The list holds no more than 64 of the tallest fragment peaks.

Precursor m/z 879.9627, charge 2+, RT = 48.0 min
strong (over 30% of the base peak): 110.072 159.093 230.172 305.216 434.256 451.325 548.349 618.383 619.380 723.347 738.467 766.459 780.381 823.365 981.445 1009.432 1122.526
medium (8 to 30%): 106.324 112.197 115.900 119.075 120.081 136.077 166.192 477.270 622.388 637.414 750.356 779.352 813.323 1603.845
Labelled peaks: 451.325 y1, 981.445 a6, 823.365 b5, 305.216 whole tag, 1122.526 b7, 1009.432 b6, 159.093 imm W, 637.414 y2, 477.270 b2
Suggested sequence: [+304.2071]-GDC[+57.0215]EGWLWK[+304.2071]
Confidence: near certain, 99%
Theoretical neutral mass: 1757.9056 Da
Mass error: +3.0 ppm
Intensity explained: 34%
Backbone bonds with an ion: 5 of 8
Species: Mus musculus
Observed mass: 1757.911 Da

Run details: Species of origin: Mus musculus. The sample: material: medial prefrontal cortex. Peptides were generated by digestion with trypsin. The measurements were made on Orbitrap Fusion Lumos.